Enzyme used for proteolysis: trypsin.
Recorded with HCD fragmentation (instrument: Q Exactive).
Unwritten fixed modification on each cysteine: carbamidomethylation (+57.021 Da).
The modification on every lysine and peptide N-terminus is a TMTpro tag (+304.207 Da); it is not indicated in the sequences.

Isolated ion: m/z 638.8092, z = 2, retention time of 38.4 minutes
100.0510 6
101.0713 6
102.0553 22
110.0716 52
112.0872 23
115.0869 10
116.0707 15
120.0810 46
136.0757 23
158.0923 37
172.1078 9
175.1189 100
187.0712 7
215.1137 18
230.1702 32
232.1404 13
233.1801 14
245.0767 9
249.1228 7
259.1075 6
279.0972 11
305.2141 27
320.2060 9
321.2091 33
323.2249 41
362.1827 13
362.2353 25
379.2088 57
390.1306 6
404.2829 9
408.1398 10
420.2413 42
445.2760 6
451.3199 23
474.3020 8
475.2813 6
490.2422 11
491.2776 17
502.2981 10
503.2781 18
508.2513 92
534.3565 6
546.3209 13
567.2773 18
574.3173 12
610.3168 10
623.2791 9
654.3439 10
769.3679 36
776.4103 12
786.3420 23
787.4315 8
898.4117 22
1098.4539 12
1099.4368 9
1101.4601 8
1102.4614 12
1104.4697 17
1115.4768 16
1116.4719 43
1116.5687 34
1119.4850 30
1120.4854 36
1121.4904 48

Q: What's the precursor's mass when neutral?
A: It comes to 1275.604 Da, via (m/z − 1.00728) × 2.

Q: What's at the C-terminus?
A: Arginine [R].

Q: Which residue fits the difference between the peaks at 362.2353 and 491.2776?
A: The gap comes to 129.0423. The residue that fits is glutamate (E), residue mass 129.0426.

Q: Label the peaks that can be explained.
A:
y1 +R	175.1189
y2 +G	232.1404
y3 +F	379.2088
y4 +E	508.2513
y5 +D	623.2791
y6 +Y	786.3420
b1 +G	362.2353
b2 +E	491.2776
b3 +Y	654.3439
b4 +D	769.3679
b5 +E	898.4117
y1-NH3	158.0923
y2-NH3	215.1137
y3-NH3	362.1827
y4-H2O	490.2422
internal-DE	245.0767
internal-YD	279.0972
internal-EYD-H2O	390.1306
internal-EYD	408.1398
imm E	102.0553
imm R-NH3	112.0872
imm F	120.0810
imm Y	136.0757
tag ion	305.2141

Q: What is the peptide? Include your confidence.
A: GEYDEFGR (prob. 0.99)

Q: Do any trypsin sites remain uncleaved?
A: No site was missed.